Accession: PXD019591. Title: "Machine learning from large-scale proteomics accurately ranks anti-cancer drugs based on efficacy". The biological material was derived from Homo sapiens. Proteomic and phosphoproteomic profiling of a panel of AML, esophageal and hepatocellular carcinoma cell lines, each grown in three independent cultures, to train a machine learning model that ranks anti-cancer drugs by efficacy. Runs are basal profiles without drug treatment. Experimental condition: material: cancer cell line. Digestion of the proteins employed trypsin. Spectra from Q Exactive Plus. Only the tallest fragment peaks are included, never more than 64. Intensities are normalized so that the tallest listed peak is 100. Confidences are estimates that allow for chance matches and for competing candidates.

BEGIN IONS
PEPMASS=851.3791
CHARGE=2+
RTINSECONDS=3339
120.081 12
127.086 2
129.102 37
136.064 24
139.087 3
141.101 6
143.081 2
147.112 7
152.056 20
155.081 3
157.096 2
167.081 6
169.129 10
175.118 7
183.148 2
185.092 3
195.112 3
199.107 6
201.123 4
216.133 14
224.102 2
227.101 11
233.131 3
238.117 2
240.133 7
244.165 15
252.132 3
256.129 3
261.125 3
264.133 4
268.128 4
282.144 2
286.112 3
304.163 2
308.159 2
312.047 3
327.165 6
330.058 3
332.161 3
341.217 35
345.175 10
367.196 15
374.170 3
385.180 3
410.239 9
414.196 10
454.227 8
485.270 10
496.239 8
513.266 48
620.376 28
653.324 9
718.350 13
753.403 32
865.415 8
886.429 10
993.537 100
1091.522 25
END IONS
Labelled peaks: 147.11 y1 +K; 244.17 y2 +P; 341.22 y3 +P; 718.35 y6 +PLS[Phospho]; 865.42 y7 +F; 1091.52 y9 +PE; 216.13 b2 +SK; 345.18 b3 +E; 129.10 y1-H2O; 410.24 y4-H3PO4; 620.38 y6-H3PO4; 993.54 y9-H3PO4; 199.11 b2-NH3; 327.17 b3-H2O; 414.20 b4-H3PO4; 513.27 b5-H3PO4; 886.43 b8-H3PO4; 195.11 int PP; 227.10 int PE; 374.17 int PEF; 120.08 immonium F
Plausible peptides:
1. SKES[Phospho]VPEFPLS[Phospho]PPK	99%
Modifications: phosphorylation on S4 and phosphorylation on S11
Chemical formula: C71H114N16O28P2
Explained intensity: 65%
Source protein: Stathmin (STMN1, P16949)
Protein positions: 28-41